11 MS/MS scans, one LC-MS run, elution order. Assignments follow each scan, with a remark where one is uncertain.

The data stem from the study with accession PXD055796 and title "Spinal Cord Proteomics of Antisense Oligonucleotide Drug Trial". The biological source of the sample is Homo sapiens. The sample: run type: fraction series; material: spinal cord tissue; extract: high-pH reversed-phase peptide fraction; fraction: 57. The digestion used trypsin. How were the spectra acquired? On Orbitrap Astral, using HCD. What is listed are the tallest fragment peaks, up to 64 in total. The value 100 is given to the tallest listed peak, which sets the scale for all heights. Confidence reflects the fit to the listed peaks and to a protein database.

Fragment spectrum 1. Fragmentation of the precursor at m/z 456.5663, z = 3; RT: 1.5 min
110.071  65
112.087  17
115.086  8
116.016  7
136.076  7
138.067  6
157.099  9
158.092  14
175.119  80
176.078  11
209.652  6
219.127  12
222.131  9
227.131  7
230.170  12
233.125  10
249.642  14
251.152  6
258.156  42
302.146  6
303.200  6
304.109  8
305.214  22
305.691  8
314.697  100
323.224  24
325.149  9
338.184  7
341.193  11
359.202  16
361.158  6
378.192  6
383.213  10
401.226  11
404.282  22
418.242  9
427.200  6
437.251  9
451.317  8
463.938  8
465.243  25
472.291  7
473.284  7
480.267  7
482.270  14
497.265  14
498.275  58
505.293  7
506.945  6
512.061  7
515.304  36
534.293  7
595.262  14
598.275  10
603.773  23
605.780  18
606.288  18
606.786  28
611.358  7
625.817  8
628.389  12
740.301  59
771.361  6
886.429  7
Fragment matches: 175.12 -> y1 +R, 515.30 -> y4 +PSR, 258.16 -> y4^2, 628.39 -> y5 +I, 314.70 -> y5^2, 465.24 -> b1 +(tmtpro)-C(cam), 740.30 -> b3 +C(cam)D, 158.09 -> y1-NH3, 401.23 -> y3-NH3, 498.28 -> y4-NH3, 249.64 -> y4-NH3^2, 611.36 -> y5-NH3, 305.69 -> y5-H2O^2, 437.25 -> a1, 341.19 -> int PSR, 112.09 -> R-NH3 immonium, 305.21 -> cleaved tag
Likeliest peptide: (tmtpro)-C(cam)C(cam)DIPSRR
Est. probability: 95%
Formula: C48[13C]7H95N17[15N]2O17S2
Precursor mass error: +0.0 ppm

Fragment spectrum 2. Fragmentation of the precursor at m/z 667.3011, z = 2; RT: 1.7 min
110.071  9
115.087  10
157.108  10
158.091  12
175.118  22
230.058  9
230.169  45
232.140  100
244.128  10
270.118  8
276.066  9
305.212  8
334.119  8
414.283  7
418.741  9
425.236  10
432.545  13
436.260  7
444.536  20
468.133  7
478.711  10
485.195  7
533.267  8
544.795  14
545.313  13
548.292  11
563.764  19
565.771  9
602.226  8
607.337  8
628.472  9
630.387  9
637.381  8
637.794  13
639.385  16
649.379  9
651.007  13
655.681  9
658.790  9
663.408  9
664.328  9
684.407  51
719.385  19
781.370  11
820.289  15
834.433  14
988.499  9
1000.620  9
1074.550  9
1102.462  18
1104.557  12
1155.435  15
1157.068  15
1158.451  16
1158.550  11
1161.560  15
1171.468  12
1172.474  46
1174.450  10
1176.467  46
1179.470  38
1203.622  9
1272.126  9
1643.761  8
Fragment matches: 175.12 -> y1 +R, 232.14 -> y2 +G, 334.12 -> y5^2 +C(cam)C(cam)D, 1102.46 -> b6, 157.11 -> y1-H2O, 158.09 -> y1-NH3, 639.39 -> a3, 658.79 -> prec-NH3^2, 305.21 -> cleaved tag
Likeliest peptide: (tmtpro)-NTFC(cam)C(cam)DGR
Est. probability: 90%
Formula: C47[13C]7H85N15[15N]2O18S2
Precursor mass error: +0.1 ppm

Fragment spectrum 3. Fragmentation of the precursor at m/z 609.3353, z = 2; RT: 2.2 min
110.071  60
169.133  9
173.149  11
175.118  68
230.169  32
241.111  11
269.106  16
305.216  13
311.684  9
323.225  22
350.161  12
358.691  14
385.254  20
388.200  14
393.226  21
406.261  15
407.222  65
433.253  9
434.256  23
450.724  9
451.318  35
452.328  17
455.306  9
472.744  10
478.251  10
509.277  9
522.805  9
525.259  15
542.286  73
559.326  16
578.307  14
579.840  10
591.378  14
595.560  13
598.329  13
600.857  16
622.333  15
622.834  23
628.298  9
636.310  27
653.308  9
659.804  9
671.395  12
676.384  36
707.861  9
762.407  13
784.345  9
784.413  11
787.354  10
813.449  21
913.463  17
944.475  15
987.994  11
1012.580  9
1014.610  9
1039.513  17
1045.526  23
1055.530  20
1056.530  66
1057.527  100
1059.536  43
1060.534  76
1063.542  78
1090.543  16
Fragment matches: 175.12 -> y1 +R, 542.29 -> y4 +HMV, 784.41 -> y6 +LE, 434.26 -> b1 +(tmtpro)-E, 676.38 -> b3 +LE, 813.45 -> b4 +H, 407.22 -> b4^2, 944.48 -> b5 +M, 472.74 -> b5^2, 388.20 -> y3-NH3, 525.26 -> y4-NH3, 406.26 -> a1, 110.07 -> H immonium, 305.22 -> cleaved tag
Likeliest peptide: (tmtpro)-ELEHMVR
Est. probability: 90%
Formula: C46[13C]7H89N13[15N]2O15S
Precursor mass error: +0.1 ppm

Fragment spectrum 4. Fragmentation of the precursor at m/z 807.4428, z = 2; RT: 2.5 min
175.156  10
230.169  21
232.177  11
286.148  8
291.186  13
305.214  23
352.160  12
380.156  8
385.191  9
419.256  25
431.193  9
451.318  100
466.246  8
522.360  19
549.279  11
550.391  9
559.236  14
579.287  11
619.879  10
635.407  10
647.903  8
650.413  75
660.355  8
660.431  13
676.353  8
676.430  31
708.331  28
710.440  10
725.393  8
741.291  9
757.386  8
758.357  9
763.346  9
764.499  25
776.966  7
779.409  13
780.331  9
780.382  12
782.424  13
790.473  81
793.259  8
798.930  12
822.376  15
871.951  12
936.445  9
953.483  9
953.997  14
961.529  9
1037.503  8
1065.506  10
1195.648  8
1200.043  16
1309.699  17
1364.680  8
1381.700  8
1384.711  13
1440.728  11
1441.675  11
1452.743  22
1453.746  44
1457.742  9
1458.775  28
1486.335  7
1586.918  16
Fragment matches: 451.32 -> y1 +K(tmtpro), 550.39 -> y2 +V, 1195.65 -> y7, 419.26 -> b1 +(tmtpro)-N, 579.29 -> b2 +C(cam), 708.33 -> b3 +E, 936.45 -> b5 +VE, 790.47 -> y4-NH3, 798.93 -> prec-NH3^2, 305.21 -> cleaved tag
Likeliest peptide: (tmtpro)-NC(cam)EVEQVK(tmtpro)
Est. probability: 99%
Formula: C56[13C]14H118N14[15N]4O22S
Precursor mass error: -1.8 ppm

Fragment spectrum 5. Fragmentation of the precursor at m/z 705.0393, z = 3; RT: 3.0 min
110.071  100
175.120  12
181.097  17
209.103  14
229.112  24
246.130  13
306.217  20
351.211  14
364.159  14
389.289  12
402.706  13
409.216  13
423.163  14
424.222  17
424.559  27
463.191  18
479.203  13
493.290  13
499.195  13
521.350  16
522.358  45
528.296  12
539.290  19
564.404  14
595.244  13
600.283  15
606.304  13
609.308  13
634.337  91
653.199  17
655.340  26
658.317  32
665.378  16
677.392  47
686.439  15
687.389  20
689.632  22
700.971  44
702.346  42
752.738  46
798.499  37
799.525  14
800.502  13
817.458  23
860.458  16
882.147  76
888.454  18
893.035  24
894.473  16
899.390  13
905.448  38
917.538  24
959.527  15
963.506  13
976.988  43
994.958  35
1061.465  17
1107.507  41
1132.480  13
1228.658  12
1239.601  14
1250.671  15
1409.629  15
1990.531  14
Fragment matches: 522.36 -> y2 +AK(tmtpro), 798.50 -> y4 +LY, 493.29 -> b2 +(tmtpro)-ST, 905.45 -> b6, 1107.51 -> b8 +DS, 409.22 -> int SHAL, 110.07 -> H immonium
Likeliest peptide: (tmtpro)-STAEPDDSHALYAK(tmtpro)
Est. probability: 90%
Formula: C80[13C]14H147N19[15N]4O31
Precursor mass error: -1.1 ppm

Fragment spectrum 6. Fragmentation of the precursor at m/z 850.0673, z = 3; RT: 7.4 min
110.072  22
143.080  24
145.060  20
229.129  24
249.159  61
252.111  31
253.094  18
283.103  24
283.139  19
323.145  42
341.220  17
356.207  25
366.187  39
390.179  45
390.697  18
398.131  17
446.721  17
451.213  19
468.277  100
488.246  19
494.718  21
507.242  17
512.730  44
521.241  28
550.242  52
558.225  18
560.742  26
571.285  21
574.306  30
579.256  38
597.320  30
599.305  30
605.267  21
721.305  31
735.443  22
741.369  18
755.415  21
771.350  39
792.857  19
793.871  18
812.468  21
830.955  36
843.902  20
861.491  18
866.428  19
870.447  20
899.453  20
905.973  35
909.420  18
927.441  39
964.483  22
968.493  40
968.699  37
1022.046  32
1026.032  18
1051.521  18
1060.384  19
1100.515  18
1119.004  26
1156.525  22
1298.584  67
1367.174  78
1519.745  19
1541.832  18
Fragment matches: 390.18 -> y3 +HAY, 964.48 -> y8, 1051.52 -> y9 +S, 468.28 -> b1 +(tmtpro)-Y, 597.32 -> b2 +E, 741.37 -> b4 +GS, 927.44 -> b6 +GE, 1156.53 -> b9 +DGG, 1298.58 -> b11 +AA, 558.23 -> y5-NH3, 909.42 -> b6-H2O, 323.15 -> int ANH, 110.07 -> H immonium
Likeliest peptide: (tmtpro)-YEGSGEDGGAAAQSLYIANHAY
Est. probability: 90%
Formula: C105[13C]7H163N27[15N]2O39
Precursor mass error: -1.5 ppm

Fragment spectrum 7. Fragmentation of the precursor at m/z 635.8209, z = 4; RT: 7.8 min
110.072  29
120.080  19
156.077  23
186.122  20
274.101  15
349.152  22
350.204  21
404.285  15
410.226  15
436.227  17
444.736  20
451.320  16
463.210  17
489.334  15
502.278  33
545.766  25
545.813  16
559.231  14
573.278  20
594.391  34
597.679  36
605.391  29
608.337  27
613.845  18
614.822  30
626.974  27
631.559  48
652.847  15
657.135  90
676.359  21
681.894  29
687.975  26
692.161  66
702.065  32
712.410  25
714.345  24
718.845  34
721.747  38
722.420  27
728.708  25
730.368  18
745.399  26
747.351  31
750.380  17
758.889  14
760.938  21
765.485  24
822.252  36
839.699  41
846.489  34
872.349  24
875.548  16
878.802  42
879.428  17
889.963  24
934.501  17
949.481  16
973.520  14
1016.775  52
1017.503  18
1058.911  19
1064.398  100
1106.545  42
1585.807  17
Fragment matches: 676.36 -> y6, 1017.50 -> y9 +GHF, 747.35 -> y13^2, 626.97 -> y17^3, 186.12 -> y3-H2O^2, 745.40 -> b4-H2O, 631.56 -> prec-NH3^4, 110.07 -> H immonium, 120.08 -> F immonium
Likeliest peptide: (tmtpro)-LDETGNLM(ox)ISEGHFASETIR
Est. probability: 60%

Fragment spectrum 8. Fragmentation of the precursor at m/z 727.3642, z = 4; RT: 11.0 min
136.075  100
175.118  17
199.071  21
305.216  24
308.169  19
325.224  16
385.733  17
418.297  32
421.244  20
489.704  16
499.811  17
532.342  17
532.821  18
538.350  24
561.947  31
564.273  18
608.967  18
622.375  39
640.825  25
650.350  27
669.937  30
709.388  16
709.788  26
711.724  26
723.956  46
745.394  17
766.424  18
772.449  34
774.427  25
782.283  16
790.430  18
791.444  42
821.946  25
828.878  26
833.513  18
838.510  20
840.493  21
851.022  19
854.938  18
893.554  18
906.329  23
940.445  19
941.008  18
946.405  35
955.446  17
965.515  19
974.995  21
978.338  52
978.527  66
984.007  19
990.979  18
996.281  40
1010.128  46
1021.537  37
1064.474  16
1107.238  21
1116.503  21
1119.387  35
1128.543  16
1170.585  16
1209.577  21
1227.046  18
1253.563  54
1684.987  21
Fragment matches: 175.12 -> y1 +R, 946.41 -> y8, 1116.50 -> y10 +GI, 1253.56 -> y11 +H, 790.43 -> b5, 136.08 -> Y immonium
Likeliest peptide: (tmtpro)-GDVVDPYVYVEIHGIPADC(cam)AEQR
Est. probability: 60%

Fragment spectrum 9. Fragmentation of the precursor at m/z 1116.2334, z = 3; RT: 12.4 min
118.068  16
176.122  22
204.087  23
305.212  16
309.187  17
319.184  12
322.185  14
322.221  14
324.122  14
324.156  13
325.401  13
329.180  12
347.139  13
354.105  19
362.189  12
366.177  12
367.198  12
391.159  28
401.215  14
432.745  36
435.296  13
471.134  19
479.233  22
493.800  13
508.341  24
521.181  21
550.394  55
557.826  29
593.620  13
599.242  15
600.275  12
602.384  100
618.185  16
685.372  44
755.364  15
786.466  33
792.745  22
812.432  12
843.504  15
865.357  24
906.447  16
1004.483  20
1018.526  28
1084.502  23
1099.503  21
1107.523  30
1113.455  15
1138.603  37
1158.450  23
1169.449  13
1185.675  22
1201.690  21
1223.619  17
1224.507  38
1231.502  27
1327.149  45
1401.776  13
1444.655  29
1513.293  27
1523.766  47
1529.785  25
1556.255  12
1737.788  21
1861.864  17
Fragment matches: 550.39 -> y2 +K(tmtpro)V, 1523.77 -> y11, 602.38 -> b3 +(tmtpro)-TPV, 786.47 -> b5 +PS, 1185.68 -> b9, 305.21 -> cleaved tag
Likeliest peptide: (tmtpro)-TPVPSTVQANTFEFADAEEDDEVK(tmtpro)V
Est. probability: 60%

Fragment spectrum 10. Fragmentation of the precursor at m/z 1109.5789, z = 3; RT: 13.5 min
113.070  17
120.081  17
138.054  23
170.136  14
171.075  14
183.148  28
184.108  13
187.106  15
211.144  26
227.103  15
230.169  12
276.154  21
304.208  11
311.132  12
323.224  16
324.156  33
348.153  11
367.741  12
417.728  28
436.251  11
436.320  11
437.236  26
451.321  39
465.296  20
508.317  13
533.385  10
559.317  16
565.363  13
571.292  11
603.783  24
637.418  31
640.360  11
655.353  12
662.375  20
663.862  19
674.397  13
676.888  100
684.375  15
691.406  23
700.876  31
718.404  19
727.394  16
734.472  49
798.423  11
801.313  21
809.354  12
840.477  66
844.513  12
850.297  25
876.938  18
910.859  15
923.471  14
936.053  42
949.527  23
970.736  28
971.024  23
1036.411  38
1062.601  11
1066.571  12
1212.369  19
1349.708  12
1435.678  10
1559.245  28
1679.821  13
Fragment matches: 451.32 -> y1 +K(tmtpro), 637.42 -> y3 +SV, 734.47 -> y4 +P, 367.74 -> y4^2, 1062.60 -> y7 +AEQ, 640.36 -> b3 +(tmtpro)-STF, 727.39 -> b4 +S, 840.48 -> b5 +L, 1066.57 -> b7 +PE, 844.51 -> y5-H2O, 1435.68 -> b10-H2O, 465.30 -> a2, 324.16 -> int PEP, 348.15 -> int FAE, 437.24 -> int PEPL, 120.08 -> F immonium
Likeliest peptide: (tmtpro)-STFSLPEEEEEPEPLVFAEQPSVK(tmtpro)
Est. probability: 90%
Formula: C138[13C]14H234N28[15N]4O50
Precursor mass error: +1.4 ppm

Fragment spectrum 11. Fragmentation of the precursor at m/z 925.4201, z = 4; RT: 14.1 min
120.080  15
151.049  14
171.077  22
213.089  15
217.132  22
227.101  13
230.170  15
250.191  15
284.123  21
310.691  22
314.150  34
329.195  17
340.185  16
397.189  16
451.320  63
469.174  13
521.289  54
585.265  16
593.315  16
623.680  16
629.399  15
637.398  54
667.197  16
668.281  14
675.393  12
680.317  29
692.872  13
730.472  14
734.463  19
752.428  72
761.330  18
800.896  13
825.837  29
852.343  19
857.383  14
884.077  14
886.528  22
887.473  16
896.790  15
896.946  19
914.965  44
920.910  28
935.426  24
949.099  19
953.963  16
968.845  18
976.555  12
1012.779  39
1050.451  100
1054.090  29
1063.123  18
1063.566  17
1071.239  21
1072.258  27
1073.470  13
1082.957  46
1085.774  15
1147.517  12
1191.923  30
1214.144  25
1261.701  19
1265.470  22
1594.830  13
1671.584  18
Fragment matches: 451.32 -> y1 +K(tmtpro), 637.40 -> y2 +W, 752.43 -> y3 +D, 521.29 -> b2 +(tmtpro)-SE, 935.43 -> b6, 1050.45 -> b7 +D, 1147.52 -> b8 +P, 310.69 -> y2-NH3^2, 976.56 -> y5-NH3, 920.91 -> prec-H2O^4, 284.12 -> int GPE, 340.19 -> int PEI, 120.08 -> F immonium
Likeliest peptide: (tmtpro)-SEPDDSDPFSFDGPEIMGC(cam)TGC(cam)QIDWK(tmtpro)
Est. probability: 90%
Formula: C147[13C]14H238N34[15N]4O55S3
Precursor mass error: +0.1 ppm